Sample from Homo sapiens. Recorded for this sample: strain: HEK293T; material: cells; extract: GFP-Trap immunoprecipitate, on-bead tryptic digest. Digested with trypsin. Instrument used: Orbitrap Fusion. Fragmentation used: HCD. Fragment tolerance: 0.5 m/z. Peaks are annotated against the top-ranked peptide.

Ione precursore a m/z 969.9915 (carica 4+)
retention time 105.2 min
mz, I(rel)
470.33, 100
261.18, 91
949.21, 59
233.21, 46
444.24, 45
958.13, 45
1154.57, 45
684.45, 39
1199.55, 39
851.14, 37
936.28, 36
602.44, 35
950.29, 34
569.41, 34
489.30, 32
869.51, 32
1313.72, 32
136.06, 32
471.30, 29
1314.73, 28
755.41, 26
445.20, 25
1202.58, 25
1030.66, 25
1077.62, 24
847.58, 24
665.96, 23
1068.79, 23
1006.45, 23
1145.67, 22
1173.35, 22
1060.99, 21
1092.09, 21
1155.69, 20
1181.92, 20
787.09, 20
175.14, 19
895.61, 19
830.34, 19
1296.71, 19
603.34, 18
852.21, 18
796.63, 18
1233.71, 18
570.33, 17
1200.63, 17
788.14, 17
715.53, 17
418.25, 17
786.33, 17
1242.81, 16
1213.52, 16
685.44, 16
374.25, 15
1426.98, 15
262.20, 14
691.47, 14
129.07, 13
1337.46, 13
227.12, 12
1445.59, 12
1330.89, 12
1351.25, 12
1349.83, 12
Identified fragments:
175.14	y1
470.33	y4
569.41	y5
684.45	y6
755.41	y7
869.51	y8
1199.55	y12
1313.72	y13
261.18	b2
374.25	b3
1296.71	y13-NH3
958.13	y18-H2O++
1202.58	b10-H2O
1330.89	b22-H2O++
233.21	a2
136.06	imm Y
685.44	y6 13C
1200.63	y12 13C
1314.73	y13 13C
Peptide call: FLIPDYNDEIRQAQLQELTYLNGGSENADVPVVR (strong)
PTMs: none; Formula: C171H266N46O57; Mass error: +1.0 ppm; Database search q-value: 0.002; From protein: KH domain-containing, RNA-binding, signal transduction-associated protein 3 (KHDRBS3, O75525); Location: 154-187; Taxon: Homo sapiens; Precursor neutral mass: 3875.937 Da; Order not shown by the fragments: F1-L2, P4-L21, G23-E26, P31-V33